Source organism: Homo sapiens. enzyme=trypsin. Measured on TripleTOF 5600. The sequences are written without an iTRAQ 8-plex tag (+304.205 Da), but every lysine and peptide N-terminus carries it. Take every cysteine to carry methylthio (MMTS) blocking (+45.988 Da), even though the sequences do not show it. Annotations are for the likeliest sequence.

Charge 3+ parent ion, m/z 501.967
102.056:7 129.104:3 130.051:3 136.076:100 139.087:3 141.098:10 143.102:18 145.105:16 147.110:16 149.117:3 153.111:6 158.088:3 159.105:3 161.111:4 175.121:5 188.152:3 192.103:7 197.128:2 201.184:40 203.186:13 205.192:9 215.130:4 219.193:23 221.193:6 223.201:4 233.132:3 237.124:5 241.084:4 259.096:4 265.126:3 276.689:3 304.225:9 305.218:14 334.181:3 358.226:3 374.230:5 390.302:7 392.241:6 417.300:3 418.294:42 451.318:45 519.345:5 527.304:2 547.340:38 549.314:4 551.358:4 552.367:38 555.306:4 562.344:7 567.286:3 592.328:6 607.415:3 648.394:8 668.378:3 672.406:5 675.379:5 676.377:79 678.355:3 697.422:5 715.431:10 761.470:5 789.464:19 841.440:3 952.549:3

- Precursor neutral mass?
  Multiplying (m/z − 1.00728) by 3 gives a neutral mass of 1502.879 Da.

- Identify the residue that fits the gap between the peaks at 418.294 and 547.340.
  The residue mass of glutamate (E) is 129.043, which matches the gap of 129.046.

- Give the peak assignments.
  y1 = 451.318, y2 = 552.367, y2++ = 276.689, y3 = 715.431, b1 = 418.294, b2 = 547.340, b3 = 676.377, b4 = 789.464, y3-H2O = 697.422, a1 = 390.302, a2 = 519.345, a3 = 648.394, a4 = 761.470, imm. E = 102.056, imm. Y = 136.076

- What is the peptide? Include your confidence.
  LEELYTK
Conf.: secure